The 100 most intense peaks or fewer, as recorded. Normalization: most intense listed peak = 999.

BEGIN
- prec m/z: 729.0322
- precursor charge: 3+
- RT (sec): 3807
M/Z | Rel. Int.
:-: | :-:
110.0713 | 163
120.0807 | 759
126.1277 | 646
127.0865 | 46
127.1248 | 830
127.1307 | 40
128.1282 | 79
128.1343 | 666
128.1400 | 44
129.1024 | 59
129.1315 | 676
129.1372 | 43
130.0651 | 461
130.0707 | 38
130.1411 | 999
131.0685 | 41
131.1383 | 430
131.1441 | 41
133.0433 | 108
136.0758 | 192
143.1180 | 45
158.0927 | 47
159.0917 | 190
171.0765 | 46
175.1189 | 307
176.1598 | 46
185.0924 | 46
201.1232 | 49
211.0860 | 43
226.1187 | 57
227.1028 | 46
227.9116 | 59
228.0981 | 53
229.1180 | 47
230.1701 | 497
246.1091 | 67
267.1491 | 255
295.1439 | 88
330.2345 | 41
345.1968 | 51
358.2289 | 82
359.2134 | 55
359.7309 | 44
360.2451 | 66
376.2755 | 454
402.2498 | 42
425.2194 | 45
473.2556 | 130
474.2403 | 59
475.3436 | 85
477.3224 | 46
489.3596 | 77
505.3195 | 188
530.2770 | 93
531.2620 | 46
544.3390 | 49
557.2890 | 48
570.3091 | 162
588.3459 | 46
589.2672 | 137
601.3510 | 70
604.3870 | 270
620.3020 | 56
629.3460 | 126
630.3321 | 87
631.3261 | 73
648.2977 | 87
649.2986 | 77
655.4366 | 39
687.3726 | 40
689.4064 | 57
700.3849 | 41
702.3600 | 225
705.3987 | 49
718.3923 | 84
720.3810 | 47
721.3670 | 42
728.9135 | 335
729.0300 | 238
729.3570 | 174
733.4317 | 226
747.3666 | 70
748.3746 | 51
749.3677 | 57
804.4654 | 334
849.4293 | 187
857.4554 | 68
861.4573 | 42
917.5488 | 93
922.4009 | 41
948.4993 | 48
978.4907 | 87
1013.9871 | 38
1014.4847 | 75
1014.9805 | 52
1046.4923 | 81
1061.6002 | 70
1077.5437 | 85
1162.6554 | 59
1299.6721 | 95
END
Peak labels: y1 175.1189; y3^2 359.7309; y6^2 570.3091; b1 345.1968; b2 474.2403; b3 589.2672; b4 702.3600; b7 1046.4923; y1-NH3 158.0927; prec^3 729.0300; Imm-Y 136.0758; Imm-W 159.0917; tag ion 230.1701; reporter ion 126.1277; reporter ion 127.1248; reporter ion 127.1307; reporter ion 128.1282; reporter ion 128.1343; reporter ion 128.1400; reporter ion 129.1315; reporter ion 129.1372; reporter ion 130.1411; reporter ion 131.1383; reporter ion 131.1441
Suggested sequence: [+229.1629]-DEDLTQDYEEWK[+229.1629]R (0.99)
Monoisotopic mass: 2184.0741 Da
Precursor error: +0.3 ppm
Intensity explained: 46%
From protein: Origin recognition complex subunit 6 (ORC6, Q9Y5N6)
Location: 225-237
Organism: Homo sapiens
Neutral mass: 2184.075 Da
Residues whose order the peaks leave open: T5-D7, Y8-E10, W11-K12

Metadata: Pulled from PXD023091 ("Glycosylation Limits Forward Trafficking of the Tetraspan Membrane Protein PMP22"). Species sampled: Homo sapiens. Recorded for this sample: strain: HEK293; material: cell lysate; treatment: anti-myc co-immunoprecipitation (PMP22 bait); extract: anti-myc immunoprecipitate; method: TMT 6-plex, MudPIT LC-MS/MS. The proteins had been digested by trypsin. Dissociation method: HCD.